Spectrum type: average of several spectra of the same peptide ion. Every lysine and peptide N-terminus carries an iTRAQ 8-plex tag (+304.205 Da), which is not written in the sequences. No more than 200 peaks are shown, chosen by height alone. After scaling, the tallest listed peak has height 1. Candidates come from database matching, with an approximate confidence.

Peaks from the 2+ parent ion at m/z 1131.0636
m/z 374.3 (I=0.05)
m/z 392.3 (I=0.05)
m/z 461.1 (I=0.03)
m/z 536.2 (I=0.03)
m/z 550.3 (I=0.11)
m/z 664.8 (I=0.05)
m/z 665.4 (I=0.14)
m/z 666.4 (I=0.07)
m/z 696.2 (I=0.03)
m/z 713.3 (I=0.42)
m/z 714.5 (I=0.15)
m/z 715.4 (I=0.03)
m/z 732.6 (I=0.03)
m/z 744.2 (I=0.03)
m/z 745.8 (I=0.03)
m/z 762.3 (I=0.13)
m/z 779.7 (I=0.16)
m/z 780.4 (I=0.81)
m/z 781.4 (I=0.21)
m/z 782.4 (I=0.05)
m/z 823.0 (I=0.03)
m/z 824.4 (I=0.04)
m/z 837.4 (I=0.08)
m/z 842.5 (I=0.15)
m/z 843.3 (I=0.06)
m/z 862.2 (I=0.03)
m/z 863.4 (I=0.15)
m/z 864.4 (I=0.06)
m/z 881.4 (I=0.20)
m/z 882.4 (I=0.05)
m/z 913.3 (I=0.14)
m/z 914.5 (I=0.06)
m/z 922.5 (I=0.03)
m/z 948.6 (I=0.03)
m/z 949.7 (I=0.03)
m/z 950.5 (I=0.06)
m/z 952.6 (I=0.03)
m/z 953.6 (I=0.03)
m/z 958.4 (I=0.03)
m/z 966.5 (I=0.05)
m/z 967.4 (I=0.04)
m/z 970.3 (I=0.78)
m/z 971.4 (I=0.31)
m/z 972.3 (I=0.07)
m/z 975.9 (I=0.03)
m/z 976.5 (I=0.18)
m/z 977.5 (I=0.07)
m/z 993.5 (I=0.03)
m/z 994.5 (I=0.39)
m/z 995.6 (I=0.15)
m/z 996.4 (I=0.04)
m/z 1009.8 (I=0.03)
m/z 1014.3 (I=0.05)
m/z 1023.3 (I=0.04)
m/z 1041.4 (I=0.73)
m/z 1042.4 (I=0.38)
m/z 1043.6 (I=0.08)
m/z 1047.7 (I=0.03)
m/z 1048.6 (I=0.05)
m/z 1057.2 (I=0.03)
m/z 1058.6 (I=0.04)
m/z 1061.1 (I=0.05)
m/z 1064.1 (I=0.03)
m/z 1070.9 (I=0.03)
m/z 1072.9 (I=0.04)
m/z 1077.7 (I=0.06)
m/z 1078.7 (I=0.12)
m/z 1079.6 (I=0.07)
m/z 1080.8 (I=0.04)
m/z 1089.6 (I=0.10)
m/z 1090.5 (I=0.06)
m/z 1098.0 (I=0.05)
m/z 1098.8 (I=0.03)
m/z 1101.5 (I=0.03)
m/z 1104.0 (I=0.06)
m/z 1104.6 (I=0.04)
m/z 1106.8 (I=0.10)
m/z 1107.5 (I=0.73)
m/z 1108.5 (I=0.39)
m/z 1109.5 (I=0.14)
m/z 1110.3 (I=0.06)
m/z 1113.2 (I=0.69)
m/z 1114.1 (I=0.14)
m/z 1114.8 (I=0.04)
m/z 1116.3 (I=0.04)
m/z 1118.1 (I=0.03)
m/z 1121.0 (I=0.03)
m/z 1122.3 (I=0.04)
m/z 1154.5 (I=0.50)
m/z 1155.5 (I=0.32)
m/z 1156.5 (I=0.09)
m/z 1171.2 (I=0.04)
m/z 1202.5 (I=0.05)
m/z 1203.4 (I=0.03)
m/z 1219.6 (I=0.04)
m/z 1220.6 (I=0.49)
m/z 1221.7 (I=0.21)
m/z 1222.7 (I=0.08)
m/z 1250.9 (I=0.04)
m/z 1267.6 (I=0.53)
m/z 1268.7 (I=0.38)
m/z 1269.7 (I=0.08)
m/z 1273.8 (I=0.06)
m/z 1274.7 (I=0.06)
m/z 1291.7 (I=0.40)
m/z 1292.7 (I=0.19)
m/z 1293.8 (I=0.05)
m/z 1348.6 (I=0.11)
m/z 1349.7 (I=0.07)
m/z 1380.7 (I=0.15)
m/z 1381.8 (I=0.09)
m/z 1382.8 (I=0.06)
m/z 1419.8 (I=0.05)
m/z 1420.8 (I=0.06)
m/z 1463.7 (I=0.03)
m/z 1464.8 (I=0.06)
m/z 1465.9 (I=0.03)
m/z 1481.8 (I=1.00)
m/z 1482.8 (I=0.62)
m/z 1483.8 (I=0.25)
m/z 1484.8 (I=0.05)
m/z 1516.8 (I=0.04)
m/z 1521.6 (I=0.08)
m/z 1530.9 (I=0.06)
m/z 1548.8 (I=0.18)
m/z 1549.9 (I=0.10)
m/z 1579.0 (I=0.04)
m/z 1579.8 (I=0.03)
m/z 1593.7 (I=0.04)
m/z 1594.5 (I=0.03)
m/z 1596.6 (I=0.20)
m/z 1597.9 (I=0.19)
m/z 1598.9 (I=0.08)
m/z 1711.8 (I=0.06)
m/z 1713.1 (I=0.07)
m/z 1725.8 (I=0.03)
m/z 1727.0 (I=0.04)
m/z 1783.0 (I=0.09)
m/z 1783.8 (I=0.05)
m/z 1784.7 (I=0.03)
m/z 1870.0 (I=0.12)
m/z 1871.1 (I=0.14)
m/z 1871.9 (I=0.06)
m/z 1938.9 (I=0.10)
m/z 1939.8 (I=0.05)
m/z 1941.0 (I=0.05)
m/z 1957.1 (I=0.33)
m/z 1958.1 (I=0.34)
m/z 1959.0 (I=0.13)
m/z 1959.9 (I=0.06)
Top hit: SSGEDTIILAGAEYGSGSSR
How sure: almost certain
Source protein: Aconitate hydratase 3, mitochondrial (ACO3, Q9SIB9); Organism: Arabidopsis thaliana; Order not fixed by the main ion series: G15-R20
Labelled peaks: y6 = 550.3, y7 = 713.3, y8 = 842.5, y9 = 913.3, y10 = 970.3, y11 = 1041.4, y12 = 1154.5, y13 = 1267.6, y14 = 1380.7, y15 = 1481.8, y16 = 1596.6, y17 = 1725.8, y18 = 1783.0, y19 = 1870.0, b1 = 392.3, b3 = 536.2, b4 = 665.4, b5 = 780.4, b6 = 881.4, b7 = 994.5, b8 = 1107.5, b9 = 1220.6, b10 = 1291.7, b11 = 1348.6, b12 = 1419.8, b13 = 1548.8, b14 = 1711.8, y7-NH3 = 696.2, y11-H2O = 1023.3, y15-H2O = 1463.7, b5-H2O = 762.3, b6-H2O = 863.4, b7-H2O = 976.5, b8-H2O = 1089.6, a7 = 966.5, b4 iso1 = 666.4, y7 iso1 = 714.5, b5 iso1 = 781.4, y8 iso1 = 843.3, b6 iso1 = 882.4, y10 iso1 = 971.4, b7-H2O iso1 = 977.5, b7 iso1 = 995.6, y11 iso1 = 1042.4, b8 iso1 = 1108.5, y12 iso1 = 1155.5, b9 iso1 = 1221.7, y13 iso1 = 1268.7, b10 iso1 = 1292.7, b11 iso1 = 1349.7, y14 iso1 = 1381.8, b12 iso1 = 1420.8, y15 iso1 = 1482.8, b13 iso1 = 1549.9, y17 iso1 = 1727.0, y18 iso1 = 1783.8, y19 iso1 = 1871.1

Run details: Material from Arabidopsis thaliana was analysed. The fragments were produced by CID. Low-resolution MS/MS; allow 0.5 m/z on fragment masses.